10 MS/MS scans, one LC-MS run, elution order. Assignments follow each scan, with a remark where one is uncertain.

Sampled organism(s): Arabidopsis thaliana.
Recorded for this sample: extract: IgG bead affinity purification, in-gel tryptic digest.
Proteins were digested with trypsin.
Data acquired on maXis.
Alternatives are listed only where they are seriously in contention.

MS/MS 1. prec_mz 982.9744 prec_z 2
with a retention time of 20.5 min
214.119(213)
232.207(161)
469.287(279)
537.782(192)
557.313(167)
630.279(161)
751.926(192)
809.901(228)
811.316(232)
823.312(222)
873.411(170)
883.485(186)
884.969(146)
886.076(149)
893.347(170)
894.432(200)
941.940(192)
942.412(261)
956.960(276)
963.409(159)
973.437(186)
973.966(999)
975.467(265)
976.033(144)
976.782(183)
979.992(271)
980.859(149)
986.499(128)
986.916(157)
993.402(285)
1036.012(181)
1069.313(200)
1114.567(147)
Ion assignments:
* 630.279 = y5-18
* 873.411 = y7
* 973.966 = parent-18(2+)
* 986.499 = y8
* 1114.567 = y10
Peptide call: QIEQQSHAGLQPETQDR (tentative, 60%)

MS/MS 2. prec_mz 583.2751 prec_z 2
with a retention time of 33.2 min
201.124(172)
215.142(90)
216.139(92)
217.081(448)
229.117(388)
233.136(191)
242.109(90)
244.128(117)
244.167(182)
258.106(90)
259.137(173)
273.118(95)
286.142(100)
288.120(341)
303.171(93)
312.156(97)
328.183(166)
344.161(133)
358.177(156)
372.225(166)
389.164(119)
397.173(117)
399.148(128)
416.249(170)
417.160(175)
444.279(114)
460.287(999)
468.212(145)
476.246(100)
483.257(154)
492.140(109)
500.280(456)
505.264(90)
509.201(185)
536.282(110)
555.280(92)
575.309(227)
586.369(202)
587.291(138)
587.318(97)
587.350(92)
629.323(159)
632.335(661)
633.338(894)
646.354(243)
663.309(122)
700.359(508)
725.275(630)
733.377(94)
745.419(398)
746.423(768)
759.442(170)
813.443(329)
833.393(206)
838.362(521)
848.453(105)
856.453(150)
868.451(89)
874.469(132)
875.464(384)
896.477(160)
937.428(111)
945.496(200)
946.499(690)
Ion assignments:
* 201.124 = a2
* 229.117 = b2
* 328.183 = b3
* 509.201 = y4
* 725.275 = y6
* 838.362 = y7
* 937.428 = y8
Peptide call: DLVISEC(cam)DSK (good, 90%)

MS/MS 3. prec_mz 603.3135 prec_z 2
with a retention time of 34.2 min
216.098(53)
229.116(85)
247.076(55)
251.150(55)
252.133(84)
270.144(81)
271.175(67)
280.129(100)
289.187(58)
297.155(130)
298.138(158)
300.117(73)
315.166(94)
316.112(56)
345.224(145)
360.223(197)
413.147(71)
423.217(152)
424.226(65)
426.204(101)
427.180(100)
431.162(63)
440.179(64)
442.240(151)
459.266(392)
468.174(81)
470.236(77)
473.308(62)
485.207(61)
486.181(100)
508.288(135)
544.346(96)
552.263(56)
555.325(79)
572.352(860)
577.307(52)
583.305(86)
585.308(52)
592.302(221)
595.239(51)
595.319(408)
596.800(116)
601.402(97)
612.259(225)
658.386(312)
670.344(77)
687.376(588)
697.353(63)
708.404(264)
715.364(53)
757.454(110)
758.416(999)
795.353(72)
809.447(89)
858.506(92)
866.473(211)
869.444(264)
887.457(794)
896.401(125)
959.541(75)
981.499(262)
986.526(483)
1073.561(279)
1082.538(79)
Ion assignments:
* 247.076 = b2
* 271.175 = y3-18
* 289.187 = y3
* 360.223 = y4
* 431.162 = b4-18
* 473.308 = y5
* 544.346 = y6
* 658.386 = y7
* 757.454 = y8
* 858.506 = y9
* 959.541 = y10
Peptide call: MDTTVNALAAAK (good, 90%)

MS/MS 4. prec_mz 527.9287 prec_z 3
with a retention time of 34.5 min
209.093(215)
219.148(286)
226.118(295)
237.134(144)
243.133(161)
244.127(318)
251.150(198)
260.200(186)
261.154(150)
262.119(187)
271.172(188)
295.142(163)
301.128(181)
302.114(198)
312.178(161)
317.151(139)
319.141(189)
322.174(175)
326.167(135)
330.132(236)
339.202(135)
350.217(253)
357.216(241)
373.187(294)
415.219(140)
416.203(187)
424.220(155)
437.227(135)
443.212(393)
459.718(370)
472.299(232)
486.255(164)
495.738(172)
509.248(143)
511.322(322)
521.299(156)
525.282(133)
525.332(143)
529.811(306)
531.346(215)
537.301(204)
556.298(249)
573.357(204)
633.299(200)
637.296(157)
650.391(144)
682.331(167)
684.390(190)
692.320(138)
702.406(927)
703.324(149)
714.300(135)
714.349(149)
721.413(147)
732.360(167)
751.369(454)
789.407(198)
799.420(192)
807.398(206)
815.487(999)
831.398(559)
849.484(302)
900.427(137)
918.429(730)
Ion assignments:
* 219.148 = a2
* 226.118 = internal GVS-18
* 244.127 = internal GVS
* 317.151 = y5(2+)
* 319.141 = internal FNG
* 416.203 = y7(2+)
* 459.718 = y8(2+)
* 509.248 = y9(2+)
* 633.299 = y5
* 751.369 = b7
* 831.398 = y7
* 900.427 = y8-18
* 918.429 = y8
Peptide call: VFFNGVSPTHYEGK (good, 90%)

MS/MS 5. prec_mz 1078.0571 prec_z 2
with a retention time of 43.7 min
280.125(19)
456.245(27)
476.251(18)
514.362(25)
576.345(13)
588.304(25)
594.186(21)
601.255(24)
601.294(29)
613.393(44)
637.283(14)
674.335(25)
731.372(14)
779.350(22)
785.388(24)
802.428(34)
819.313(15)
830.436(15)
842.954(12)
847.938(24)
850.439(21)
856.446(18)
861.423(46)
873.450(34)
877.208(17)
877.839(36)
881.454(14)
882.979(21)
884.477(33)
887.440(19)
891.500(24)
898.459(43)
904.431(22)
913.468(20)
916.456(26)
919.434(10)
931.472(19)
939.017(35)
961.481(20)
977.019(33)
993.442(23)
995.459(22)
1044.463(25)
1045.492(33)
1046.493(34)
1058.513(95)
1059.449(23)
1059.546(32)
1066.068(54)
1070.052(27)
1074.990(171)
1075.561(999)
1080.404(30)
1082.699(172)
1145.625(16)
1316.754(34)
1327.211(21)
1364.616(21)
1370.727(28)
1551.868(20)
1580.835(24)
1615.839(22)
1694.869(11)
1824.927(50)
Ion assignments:
* 785.388 = b7
* 881.454 = b8-17
* 916.456 = y8
* 977.019 = y17(2+)
* 1045.492 = y9
* 1046.493 = y9+i
* 1370.727 = y12
* 1580.835 = y14-18
* 1824.927 = y16
Peptide call: MAKPEEVLIVEDENGNIVR (good, 90%)

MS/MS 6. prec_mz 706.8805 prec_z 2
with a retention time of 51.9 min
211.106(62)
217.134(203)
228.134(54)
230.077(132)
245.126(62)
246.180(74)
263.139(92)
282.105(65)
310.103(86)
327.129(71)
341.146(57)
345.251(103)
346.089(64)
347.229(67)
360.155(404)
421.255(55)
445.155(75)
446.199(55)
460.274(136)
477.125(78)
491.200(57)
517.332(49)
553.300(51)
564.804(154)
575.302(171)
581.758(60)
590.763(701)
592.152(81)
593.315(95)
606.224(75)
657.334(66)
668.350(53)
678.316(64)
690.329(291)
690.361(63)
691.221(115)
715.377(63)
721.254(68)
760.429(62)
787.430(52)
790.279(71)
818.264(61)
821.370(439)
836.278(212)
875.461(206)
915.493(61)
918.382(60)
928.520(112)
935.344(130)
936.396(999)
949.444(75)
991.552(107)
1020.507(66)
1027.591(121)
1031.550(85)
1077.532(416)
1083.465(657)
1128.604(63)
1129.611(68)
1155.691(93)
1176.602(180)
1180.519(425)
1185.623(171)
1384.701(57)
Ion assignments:
* 211.106 = b2-17
* 228.134 = b2
* 347.229 = y3
* 517.332 = y5
* 564.804 = y11(2+)
* 593.315 = y12(2+)
* 760.429 = y7
* 875.461 = y8
* 949.444 = b10-18
* 1031.550 = y10
* 1128.604 = y11
* 1129.611 = y11+i
* 1185.623 = y12
Peptide call: NLGPGVDGWAVSLK (good, 90%)
Likely co-fragmented peptide: DNPFDMDDDVVK (2+), giving b2 230.077, y2 246.180, b3 327.129, y3 345.251, y4 460.274, y5 575.302, y6 690.329, y7 821.370, y8 936.396, y9 1083.465, y10 1180.519

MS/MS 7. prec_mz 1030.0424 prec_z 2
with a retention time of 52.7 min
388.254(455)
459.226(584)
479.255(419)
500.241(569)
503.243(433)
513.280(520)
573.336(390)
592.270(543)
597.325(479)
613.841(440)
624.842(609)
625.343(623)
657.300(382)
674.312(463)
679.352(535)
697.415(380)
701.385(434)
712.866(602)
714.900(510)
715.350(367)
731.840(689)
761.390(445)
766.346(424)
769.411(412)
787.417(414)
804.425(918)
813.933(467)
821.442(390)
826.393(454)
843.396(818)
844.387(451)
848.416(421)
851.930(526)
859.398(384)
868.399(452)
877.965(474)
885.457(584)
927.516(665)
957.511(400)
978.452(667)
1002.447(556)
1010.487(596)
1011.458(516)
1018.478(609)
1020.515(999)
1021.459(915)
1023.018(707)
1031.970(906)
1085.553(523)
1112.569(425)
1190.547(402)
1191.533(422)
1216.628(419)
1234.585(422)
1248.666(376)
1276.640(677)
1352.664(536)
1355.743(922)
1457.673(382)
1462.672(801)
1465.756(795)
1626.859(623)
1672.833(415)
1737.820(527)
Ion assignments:
* 388.254 = y4
* 712.866 = b13-18(2+)
* 761.390 = y9
* 957.511 = b8-17
* 1085.553 = y12
* 1355.743 = b12
Peptide call: DYLEIALRPVQGSGGDIGAK (tentative, 60%)
Likely co-fragmented peptide: TAGYQALVQFTDAETATAAK (2+), giving b6 592.270, b8 804.425, y13 1352.664, y14 1465.756

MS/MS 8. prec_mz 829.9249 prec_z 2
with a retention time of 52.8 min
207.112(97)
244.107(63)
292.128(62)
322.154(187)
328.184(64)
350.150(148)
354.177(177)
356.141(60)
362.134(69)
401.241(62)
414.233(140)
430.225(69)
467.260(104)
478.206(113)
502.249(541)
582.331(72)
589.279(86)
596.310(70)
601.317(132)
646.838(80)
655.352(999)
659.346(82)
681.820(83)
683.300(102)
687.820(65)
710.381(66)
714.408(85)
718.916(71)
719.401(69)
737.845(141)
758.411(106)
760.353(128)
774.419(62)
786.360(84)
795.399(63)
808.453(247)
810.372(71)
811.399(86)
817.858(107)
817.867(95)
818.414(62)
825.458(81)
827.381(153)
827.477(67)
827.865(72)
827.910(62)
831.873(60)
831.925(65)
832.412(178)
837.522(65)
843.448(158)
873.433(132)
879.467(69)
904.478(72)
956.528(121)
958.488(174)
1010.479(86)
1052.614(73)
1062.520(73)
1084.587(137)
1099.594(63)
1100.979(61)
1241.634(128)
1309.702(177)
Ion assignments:
* 322.154 = a2
* 350.150 = b2
* 354.177 = internal PQQ
* 467.260 = internal PQQI
* 502.249 = y4
* 601.317 = y5
* 646.838 = y11-17(2+)
* 655.352 = y11(2+)
* 714.408 = y6
* 843.448 = y7
* 956.528 = y8
* 1084.587 = y9
* 1309.702 = y11
Peptide call: YWPQQIELVPEEK (firm, 99%)

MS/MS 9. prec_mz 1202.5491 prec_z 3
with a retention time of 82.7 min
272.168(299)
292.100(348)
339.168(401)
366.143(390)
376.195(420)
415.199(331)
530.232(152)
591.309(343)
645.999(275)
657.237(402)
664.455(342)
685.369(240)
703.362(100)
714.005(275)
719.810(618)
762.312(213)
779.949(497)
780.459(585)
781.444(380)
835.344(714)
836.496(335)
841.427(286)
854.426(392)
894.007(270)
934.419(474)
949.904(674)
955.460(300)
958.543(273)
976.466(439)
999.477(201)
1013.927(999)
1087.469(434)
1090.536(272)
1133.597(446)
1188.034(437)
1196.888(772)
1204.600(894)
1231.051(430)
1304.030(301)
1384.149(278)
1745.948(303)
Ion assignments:
* 415.199 = y3-18
* 703.362 = b7
* 719.810 = y13(2+)
* 835.344 = y7
* 934.419 = y8
* 949.904 = y18(2+)
* 1013.927 = y20(2+)
* 1087.469 = y21(2+)
* 1196.888 = parent-17(3+)
* 1231.051 = y24(2+)
Peptide call: TSSVTNIVDDLSSIFGASASQSGGFQDVDGETEER (tentative, 60%)

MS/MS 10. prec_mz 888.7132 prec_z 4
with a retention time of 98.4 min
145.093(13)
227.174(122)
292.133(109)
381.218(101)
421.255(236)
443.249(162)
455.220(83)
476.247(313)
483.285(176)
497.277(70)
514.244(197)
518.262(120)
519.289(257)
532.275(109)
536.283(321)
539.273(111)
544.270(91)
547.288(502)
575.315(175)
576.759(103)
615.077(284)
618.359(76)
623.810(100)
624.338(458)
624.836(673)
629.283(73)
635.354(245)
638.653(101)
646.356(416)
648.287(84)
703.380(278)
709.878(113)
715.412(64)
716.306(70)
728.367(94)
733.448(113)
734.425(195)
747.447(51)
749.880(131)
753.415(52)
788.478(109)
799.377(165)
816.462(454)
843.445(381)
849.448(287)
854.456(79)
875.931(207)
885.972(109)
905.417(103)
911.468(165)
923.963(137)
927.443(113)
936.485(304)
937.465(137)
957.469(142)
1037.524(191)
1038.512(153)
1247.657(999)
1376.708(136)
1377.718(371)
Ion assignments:
* 227.174 = internal LL
* 292.133 = b3
* 421.255 = y3
* 443.249 = internal SLLE
* 476.247 = b5
* 518.262 = y4-18
* 536.283 = y4
* 547.288 = b6
* 618.359 = a7
* 624.338 = y11(2+)
* 624.836 = y11(2+)+i
* 635.354 = y5
* 646.356 = b7
* 703.380 = b8
* 734.425 = y6
* 816.462 = b9
* 849.448 = y7
* 936.485 = y8
* 1037.524 = y9
* 1247.657 = y11
* 1376.708 = y12
Peptide call: YGAALAVGISC(cam)AGTGLSEAISLLEPLTSDVVDFVR (good, 90%)